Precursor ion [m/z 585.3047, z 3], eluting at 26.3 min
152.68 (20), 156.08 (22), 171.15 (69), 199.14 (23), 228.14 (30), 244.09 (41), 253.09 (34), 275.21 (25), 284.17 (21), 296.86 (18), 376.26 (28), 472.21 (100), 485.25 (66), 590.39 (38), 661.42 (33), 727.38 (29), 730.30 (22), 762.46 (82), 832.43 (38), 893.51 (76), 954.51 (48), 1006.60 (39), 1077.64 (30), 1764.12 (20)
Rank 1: AGDGTSSTALMTATLTKK (0.50) or AGDGTSSTALMTATITKK (0.50)
Measured neutral mass: 1752.892 Da
Matched peaks, taking the likeliest candidate: 762.46: y7+, 893.51: y8+, 244.09: b3+, 1006.60: y9+, 590.39: y5+, 661.42: y6+, 1077.64: y10+, 376.26: y3+, 275.21: y2+, 730.30: b9-H2O+

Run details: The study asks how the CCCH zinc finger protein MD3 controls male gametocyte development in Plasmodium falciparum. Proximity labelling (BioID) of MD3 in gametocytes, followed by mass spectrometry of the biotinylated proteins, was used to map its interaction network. The sample: organism: Plasmodium falciparum. Proteins were digested with trypsin. Acquired with HCD fragmentation.